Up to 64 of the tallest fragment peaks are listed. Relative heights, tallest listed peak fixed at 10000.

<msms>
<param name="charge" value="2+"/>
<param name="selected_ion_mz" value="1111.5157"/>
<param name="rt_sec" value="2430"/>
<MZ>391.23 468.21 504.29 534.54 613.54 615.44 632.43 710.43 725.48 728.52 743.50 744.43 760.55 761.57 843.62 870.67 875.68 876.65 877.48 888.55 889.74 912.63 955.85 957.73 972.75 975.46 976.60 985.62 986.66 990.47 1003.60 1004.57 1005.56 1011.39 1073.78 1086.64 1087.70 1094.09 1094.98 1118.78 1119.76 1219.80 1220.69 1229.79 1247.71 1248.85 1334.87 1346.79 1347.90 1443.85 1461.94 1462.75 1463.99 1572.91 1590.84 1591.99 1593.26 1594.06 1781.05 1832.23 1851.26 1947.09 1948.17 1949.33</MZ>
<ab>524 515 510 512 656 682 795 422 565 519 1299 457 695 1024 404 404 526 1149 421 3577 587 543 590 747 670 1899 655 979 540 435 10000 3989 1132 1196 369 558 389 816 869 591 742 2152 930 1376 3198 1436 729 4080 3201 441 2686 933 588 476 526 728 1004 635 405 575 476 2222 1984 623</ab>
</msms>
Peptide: LAQESTMDVEN[+0.9840]DKQQLDEK, probability 99%
Modified residues: deamidation on N11; Theoretical neutral mass: 2221.0056 Da; Matched intensity: 76%; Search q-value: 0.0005; From protein: Myosin-1 (Myh1, Q5SX40); Protein positions: 1068-1086; Order not shown by the fragments: L1-E4, S5-M7, E18-K19
What each peak is: y3 = 391.23, y4 = 504.29, y5 = 632.43, y6 = 760.55, y7 = 888.55, y8 = 1003.60, y9 = 1118.78, y10 = 1247.71, y11 = 1346.79, y12 = 1461.94, y15 = 1781.05, b7 = 761.57, b8 = 876.65, b9 = 975.46, b11 = 1219.80, b12 = 1334.87, b14 = 1590.84, b17 = 1947.09, y7-H2O = 870.67, y8-H2O = 985.62, y10-H2O = 1229.79, y12-H2O = 1443.85, b6-NH3 = 613.54, b9-H2O = 957.73, b10-H2O = 1086.64, b14-H2O = 1572.91, b7-H2O or y6-NH3 = 743.50, b8 M+1 = 877.48, y7 M+1 = 889.74, b9 M+1 = 976.60, y8 M+1 = 1004.57, b11 M+1 = 1220.69, y10 M+1 = 1248.85, y11 M+1 = 1347.90, b17 M+1 = 1948.17

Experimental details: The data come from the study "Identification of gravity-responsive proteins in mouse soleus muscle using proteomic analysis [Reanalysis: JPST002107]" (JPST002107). The specimen is from Mus musculus. Proteins were subjected to digestion with trypsin. Precursors were fragmented using CID; instrument: LTQ Orbitrap Elite. MS2 resolution: low (0.5 m/z tolerance).